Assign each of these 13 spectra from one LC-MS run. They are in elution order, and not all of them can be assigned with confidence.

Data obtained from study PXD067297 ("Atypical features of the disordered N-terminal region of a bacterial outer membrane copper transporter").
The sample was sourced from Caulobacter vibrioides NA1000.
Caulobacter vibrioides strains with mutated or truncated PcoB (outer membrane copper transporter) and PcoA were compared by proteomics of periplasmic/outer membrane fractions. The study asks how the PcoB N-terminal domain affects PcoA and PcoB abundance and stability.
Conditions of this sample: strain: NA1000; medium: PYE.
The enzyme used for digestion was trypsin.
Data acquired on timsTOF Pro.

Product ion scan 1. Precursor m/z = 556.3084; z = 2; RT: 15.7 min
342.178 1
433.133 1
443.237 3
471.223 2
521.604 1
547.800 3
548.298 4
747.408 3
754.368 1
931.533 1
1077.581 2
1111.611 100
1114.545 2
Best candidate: ARHSLFGPAR
Confidence: about even, 60%
Interpreted peaks: precursor-17(2+) 547.800, b5-17 548.298, y7 747.408, precursor 1111.611

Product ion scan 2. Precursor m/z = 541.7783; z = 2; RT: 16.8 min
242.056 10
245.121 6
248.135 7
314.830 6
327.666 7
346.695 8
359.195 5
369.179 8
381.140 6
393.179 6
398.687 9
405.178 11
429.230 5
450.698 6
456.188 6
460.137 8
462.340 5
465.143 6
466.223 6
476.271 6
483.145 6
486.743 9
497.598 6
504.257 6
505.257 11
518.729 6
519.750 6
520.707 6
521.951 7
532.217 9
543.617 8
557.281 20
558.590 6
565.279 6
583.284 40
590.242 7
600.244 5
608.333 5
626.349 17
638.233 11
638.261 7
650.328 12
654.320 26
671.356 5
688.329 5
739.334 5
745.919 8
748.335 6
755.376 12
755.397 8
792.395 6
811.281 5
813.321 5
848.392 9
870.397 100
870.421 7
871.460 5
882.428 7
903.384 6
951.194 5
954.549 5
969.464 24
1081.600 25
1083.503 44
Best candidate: IVDTASAYSR
Confidence: almost certain, 99%
Mass error: +1.5 ppm | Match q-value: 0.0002 | Taxon: Caulobacter vibrioides
Interpreted peaks: y2-17 245.121, y6(2+) 327.666, y7-18(2+) 369.179, ASAY internal 393.179, b4 429.230, y5-18 565.279, y5 583.284, y6 654.320, y7 755.376, y8 870.397, y9 969.464

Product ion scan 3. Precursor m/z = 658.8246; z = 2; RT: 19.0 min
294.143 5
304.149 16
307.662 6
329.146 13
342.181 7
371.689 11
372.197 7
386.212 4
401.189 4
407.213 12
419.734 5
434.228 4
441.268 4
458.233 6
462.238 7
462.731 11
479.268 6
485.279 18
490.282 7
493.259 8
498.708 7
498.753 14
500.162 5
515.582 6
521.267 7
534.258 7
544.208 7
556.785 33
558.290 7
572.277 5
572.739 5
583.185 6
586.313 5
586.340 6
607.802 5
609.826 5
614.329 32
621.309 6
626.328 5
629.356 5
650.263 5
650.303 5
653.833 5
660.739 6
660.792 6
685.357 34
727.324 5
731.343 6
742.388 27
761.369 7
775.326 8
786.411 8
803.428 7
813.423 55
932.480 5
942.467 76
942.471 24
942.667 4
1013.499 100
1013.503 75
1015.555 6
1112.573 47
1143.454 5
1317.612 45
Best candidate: RGATVEAGAEAVEG
Confidence: almost certain, 99%
Mass error: -1.6 ppm | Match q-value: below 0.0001 | Taxon: Caulobacter vibrioides
Interpreted peaks: y3 304.149, EAGA internal 329.146, b8(2+) 371.689, b4 386.212, b9(2+) 407.213, b10-18(2+) 462.731, b5 485.279, b12(2+) 556.785, b6 614.329, b13(2+) 621.309, precursor-17(2+) 650.303, b7 685.357, b8 742.388, b9 813.423, b10 942.467, b11 1013.503, b12 1112.573

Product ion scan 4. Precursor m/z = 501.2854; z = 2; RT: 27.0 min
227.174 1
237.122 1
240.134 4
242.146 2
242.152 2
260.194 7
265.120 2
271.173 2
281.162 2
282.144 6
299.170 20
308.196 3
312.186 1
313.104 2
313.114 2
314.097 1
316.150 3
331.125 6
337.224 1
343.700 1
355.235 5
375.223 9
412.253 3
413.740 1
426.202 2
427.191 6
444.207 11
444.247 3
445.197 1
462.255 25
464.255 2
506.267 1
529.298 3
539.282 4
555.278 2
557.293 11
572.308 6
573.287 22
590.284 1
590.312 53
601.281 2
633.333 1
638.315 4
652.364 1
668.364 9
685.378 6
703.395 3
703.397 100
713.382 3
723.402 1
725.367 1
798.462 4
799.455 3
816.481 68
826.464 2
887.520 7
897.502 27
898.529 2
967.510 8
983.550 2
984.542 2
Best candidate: NALLQSDLK
Confidence: almost certain, 99%
Mass error: +0.9 ppm | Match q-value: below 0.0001 | Taxon: Caulobacter vibrioides
Interpreted peaks: LL internal 227.174, LQ internal 242.152, y2 260.194, a3 271.173, b3-18 281.162, b3-17 282.144, b3 299.170, QSD-18 internal 313.114, SDL internal 316.150, QSD internal 331.125, LLQ internal 355.235, y3 375.223, b4 412.253, LQSD internal 444.207, y4-18 444.247, y4 462.255, y5-18 572.308, y5-17 573.287, y5 590.312, y6-18 685.378, y6 703.397, y7-18 798.462, y7-17 799.455, y7 816.481, y8 887.520

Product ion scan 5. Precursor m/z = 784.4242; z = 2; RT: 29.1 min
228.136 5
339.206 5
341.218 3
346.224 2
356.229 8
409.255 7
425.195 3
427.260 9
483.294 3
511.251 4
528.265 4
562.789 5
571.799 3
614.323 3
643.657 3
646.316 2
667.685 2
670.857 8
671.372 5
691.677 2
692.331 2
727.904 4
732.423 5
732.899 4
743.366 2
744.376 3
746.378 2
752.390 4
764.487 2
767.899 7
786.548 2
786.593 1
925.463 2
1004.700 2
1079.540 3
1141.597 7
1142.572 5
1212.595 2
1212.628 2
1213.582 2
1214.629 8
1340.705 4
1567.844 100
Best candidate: NLKAPTSIEGPDGLR
Confidence: highly likely, 90%
Mass error: -1.7 ppm | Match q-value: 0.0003 | Taxon: Caulobacter vibrioides
Interpreted peaks: b2 228.136, b3-17 339.206, b3 356.229, b4-18 409.255, b4 427.260, PTSIE internal 528.265, y11-17(2+) 562.789, y6 614.323, y13(2+) 670.857, y7 743.366, y9-18 925.463, y11 1141.597, y12 1212.628, y13 1340.705, precursor 1567.844

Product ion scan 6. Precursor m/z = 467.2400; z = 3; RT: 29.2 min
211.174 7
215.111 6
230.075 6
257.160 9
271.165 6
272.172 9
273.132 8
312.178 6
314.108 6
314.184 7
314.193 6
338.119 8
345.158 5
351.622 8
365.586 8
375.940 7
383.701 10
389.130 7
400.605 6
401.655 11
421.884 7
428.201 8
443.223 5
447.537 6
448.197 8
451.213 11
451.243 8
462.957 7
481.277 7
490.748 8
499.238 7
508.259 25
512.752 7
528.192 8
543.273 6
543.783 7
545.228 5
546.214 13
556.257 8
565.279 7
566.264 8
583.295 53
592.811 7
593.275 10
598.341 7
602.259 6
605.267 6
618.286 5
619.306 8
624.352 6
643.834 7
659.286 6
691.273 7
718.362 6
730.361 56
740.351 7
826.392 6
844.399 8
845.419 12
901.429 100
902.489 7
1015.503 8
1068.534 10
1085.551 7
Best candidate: GASVALGNFDGVHR
Confidence: almost certain, 99%
Mass error: -1.6 ppm | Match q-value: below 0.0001 | Taxon: Caulobacter vibrioides
Interpreted peaks: y2 312.178, y8(2+) 451.213, y4-17 451.243, b6-18 481.277, y9-17(2+) 499.238, y10(2+) 543.273, y5-18 565.279, y5-17 566.264, y5 583.295, y11(2+) 592.811, y6 730.361, y7-18 826.392, y7 844.399, y8 901.429, y10-17 1068.534, y10 1085.551

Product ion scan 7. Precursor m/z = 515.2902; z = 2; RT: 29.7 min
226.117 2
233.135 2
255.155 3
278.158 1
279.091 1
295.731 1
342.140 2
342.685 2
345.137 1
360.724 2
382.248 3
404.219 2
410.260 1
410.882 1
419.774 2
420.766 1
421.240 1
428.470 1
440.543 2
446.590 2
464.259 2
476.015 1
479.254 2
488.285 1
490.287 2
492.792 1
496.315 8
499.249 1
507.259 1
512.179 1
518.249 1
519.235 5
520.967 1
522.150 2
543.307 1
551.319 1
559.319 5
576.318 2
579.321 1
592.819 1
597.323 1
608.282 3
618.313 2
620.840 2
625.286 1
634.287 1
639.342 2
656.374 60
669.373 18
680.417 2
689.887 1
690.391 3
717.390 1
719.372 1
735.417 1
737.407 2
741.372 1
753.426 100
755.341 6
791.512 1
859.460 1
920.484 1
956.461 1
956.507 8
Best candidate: LYPPAELAR
Confidence: almost certain, 99%
Mass error: +0.4 ppm | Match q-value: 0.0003 | Taxon: Caulobacter vibrioides
Interpreted peaks: y4 488.285, y5 559.319, y6-17 639.342, y6 656.374, y7-18 735.417, y7 753.426

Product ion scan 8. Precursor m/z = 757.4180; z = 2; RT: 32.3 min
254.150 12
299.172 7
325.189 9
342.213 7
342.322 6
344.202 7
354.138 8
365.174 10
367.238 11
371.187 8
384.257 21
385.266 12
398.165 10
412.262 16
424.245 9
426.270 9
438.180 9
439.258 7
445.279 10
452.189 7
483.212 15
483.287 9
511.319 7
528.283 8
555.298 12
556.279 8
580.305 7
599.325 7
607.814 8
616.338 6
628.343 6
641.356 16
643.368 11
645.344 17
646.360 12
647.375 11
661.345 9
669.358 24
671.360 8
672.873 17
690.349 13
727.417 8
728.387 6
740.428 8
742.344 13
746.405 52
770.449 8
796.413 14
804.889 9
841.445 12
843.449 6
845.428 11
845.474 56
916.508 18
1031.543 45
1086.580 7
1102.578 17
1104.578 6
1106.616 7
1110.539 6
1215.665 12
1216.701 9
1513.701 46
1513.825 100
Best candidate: IGGALADAVTSNPTVK
Confidence: highly likely, 90%
Mass error: +4.4 ppm | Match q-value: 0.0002 | Taxon: Caulobacter vibrioides
Interpreted peaks: b4 299.172, b5 412.262, y4-18 426.270, b6 483.287, b7-18 580.305, y12-18(2+) 599.325, y6 645.344, b8 669.358, y7-18 728.387, y7 746.405, y8 845.474, y9 916.508, y10 1031.543, y11 1102.578, y12 1215.665, precursor 1513.825

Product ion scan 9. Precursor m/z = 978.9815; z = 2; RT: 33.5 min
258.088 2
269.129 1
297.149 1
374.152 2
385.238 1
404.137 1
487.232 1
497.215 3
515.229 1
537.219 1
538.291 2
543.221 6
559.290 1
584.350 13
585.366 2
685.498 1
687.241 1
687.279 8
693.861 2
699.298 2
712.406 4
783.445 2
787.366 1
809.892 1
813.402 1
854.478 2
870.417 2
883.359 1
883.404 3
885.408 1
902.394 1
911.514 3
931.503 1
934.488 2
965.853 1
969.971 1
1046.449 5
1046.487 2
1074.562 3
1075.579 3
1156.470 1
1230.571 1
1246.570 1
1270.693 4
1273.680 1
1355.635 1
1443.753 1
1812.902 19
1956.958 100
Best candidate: GSPC[Carbamidomethyl]LGDPVYGAAQPAAAVR
Confidence: highly likely, 90%
Mass error: -2.0 ppm | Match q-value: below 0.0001 | Taxon: Caulobacter vibrioides
Interpreted peaks: a5 487.232, b5-18 497.215, b5 515.229, PC[Carbamidomethyl]LGD internal 543.221, PVYGAA internal 559.290, y6 584.350, b7 687.279, y7 712.406, y8 783.445, y9 854.478, b9 883.404, y10 911.514, precursor-18(2+) 969.971, b10 1046.449, y11 1074.562, y13 1270.693, y18 1812.902, precursor 1956.958

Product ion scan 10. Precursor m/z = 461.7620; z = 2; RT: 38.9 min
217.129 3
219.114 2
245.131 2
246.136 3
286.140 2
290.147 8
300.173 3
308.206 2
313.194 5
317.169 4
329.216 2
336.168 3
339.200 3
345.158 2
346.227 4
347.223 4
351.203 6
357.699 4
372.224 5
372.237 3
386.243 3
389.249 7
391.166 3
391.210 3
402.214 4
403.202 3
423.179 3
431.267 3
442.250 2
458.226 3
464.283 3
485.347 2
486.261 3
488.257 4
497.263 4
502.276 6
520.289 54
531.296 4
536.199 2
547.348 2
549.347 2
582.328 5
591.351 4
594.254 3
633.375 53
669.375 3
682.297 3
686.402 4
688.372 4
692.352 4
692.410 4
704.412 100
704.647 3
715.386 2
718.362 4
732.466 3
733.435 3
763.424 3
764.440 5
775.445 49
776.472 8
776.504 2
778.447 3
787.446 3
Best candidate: FAALMTLR
Confidence: almost certain, 99%
Mass error: -1.3 ppm | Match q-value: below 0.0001 | Taxon: Caulobacter vibrioides
Interpreted peaks: b2 219.114, LM internal 245.131, b3 290.147, y3-17 372.224, y3 389.249, y4-18 502.276, y4 520.289, y5 633.375, y6-18 686.402, y6 704.412, y7 775.445

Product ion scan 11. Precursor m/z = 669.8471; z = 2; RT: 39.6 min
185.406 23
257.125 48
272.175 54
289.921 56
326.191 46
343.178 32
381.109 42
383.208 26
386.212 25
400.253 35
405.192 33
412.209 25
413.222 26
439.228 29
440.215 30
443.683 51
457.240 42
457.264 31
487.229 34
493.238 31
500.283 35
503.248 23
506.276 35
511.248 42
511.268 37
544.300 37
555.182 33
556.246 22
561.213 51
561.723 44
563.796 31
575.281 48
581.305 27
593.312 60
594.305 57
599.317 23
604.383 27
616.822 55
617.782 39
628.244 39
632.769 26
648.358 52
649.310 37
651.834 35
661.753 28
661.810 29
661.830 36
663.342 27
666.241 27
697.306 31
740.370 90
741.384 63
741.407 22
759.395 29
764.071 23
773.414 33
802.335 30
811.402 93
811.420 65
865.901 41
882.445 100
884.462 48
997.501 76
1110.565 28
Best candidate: AASINAAFSTVMR
Confidence: highly likely, 90%
Mass error: +2.6 ppm | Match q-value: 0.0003 | Taxon: Caulobacter vibrioides
Interpreted peaks: NAA internal 257.125, b5-18 439.228, b5-17 440.215, b5 457.240, y4 506.276, b6-17 511.248, b7-18 581.305, y5 593.312, b7 599.317, y6 740.370, y7 811.420, y8 882.445

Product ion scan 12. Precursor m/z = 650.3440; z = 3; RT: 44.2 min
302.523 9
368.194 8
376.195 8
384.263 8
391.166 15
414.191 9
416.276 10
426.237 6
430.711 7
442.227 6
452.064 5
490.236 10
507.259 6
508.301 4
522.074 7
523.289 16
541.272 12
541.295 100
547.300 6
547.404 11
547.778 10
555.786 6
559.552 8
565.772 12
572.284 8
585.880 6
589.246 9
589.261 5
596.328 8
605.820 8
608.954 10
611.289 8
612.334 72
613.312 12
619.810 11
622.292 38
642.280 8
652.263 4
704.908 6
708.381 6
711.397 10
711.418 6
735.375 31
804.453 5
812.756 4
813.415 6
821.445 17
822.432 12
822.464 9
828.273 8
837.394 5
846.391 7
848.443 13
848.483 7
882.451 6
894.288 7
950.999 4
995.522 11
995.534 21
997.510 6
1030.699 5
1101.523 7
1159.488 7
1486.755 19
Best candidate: DQHLQILFDQVAPPEAK
Confidence: highly likely, 90%
Mass error: +2.4 ppm | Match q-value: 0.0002 | Taxon: Caulobacter vibrioides
Interpreted peaks: b6(2+) 368.194, y4-18 426.237, y5-18 523.289, y5 541.295, b9(2+) 555.786, b10-17(2+) 611.289, y6 612.334, b10(2+) 619.810, b5 622.292, y7 711.397, b6 735.375, y8-18 821.445, y8-17 822.432, b8 995.534

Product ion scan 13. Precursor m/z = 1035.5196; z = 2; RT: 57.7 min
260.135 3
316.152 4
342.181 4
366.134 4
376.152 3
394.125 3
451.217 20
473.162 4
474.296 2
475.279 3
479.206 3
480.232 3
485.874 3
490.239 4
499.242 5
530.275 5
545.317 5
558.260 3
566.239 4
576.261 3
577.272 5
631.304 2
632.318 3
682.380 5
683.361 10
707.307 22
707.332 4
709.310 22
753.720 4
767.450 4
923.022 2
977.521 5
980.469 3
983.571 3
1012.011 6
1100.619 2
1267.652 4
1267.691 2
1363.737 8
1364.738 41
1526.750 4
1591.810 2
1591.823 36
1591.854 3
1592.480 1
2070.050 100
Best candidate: LSDYPMPPADEPLVAWLR
Confidence: highly likely, 90%
Mass error: -2.2 ppm | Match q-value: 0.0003 | Taxon: Caulobacter vibrioides
Interpreted peaks: b3 316.152, DYP internal 376.152, a4 451.217, b4 479.206, y4 545.317, b5-18 558.260, b5 576.261, y12(2+) 682.380, b6 707.307, y8 983.571, y12 1363.737, y14 1591.823